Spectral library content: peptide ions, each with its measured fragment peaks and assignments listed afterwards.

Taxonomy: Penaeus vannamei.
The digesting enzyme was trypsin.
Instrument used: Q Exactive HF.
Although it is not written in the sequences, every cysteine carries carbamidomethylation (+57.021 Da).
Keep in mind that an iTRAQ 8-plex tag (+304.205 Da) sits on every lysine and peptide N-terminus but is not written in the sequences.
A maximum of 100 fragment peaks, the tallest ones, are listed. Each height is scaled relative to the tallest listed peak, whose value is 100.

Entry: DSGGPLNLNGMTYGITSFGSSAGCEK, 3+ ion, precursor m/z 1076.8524
104.053 12 imm. M
110.072 28
136.076 57 imm. Y
139.086 22
141.093 38
143.100 14
145.099 21
147.109 33
149.116 23
156.076 9
157.097 14
158.081 11
159.091 12
159.104 14
161.110 9
163.110 13
171.076 9
175.118 24
185.092 11
197.128 9
201.182 48
203.184 56
204.086 9
205.189 28
207.112 8
215.139 9
219.193 39
221.194 44
223.200 24
231.096 8
232.140 27
237.122 9
253.079 74
265.117 12
272.162 12
284.159 8
305.207 38
322.139 15 int TYG
323.215 22
325.186 8 int PLN
359.684 12
376.244 12
387.132 18
404.278 48
405.141 8
417.214 8
418.291 18
420.234 54 b1
451.312 100 y1
473.248 10
507.266 18 b2
517.364 31
529.788 24
562.347 9 y2-H2O
564.285 16 b3
579.369 9
580.354 28 y2
604.352 15
615.814 8
621.307 50 b4
630.447 20
692.454 12
714.339 11
717.441 10
722.848 15
738.306 9
740.387 25 y3
797.409 74 y4
803.447 10 a6
804.893 9
831.445 61 b6
833.418 8
841.896 11
868.445 35 y5
899.547 8
905.501 10
917.489 8 a7
945.489 82 b7
955.477 32 y6
975.600 15
1033.555 8
1042.518 25 y7
1058.574 77 b8
1060.556 16
1067.510 9
1078.608 69
1099.525 65 y8
1173.596 31
1230.620 28
1246.601 20 y9
1333.633 24 y10
1361.661 20 y24^2+
1434.680 28 y11
1436.673 8
1444.704 9 b12-NH3
1445.688 9
1462.708 11
1604.771 10 y13
1682.762 11
1683.787 9
Assignment confidence: 0.99

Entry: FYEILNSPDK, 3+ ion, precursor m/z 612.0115
101.071 8
102.055 28 imm. E
110.071 52
136.076 47 imm. Y
139.086 15
141.093 20
143.101 17
143.110 9
145.099 23
145.110 12
147.110 15
149.116 14
153.107 11
155.082 7
156.076 24
157.097 14
158.081 20
159.091 14
159.104 13
160.088 28
160.115 12
161.111 7
163.098 13
163.111 17
175.119 25
197.128 11
199.181 9
201.182 48
202.082 11
203.183 24
205.190 14
215.140 12
219.193 56
221.194 22
223.201 16
228.134 13
232.140 9
233.166 7
239.096 8
253.078 17
285.010 8
294.176 16
294.683 8
299.063 7
305.208 34
308.172 10
323.219 20
332.201 36 y3^2+
352.197 7
355.069 27
356.070 33
357.068 24
366.715 6 y4-H2O^2+
372.696 19
388.284 7
404.277 7
406.728 9
415.241 9
418.295 9
420.235 11
429.238 8
440.278 43
450.316 8
451.315 100 y1
458.285 21
461.300 9
486.279 7
491.281 7
496.268 28
509.245 9
534.313 10
538.350 11
548.367 7
565.359 7
566.346 25 y2
578.307 12
597.316 16
597.848 14
598.329 12
610.345 9 y8^2+
615.345 25 b2
625.314 12
635.320 14
663.396 66 y3
665.322 6
710.404 10
716.394 14 a3
717.408 7
725.372 21
744.385 74 b3
750.431 17 y4
829.482 9 a4
832.370 6
847.453 7 y5-NH3
854.414 18
857.473 17 b4
858.462 8
864.472 18 y5
970.560 6 b5
977.559 8 y6
Assignment confidence: 0.99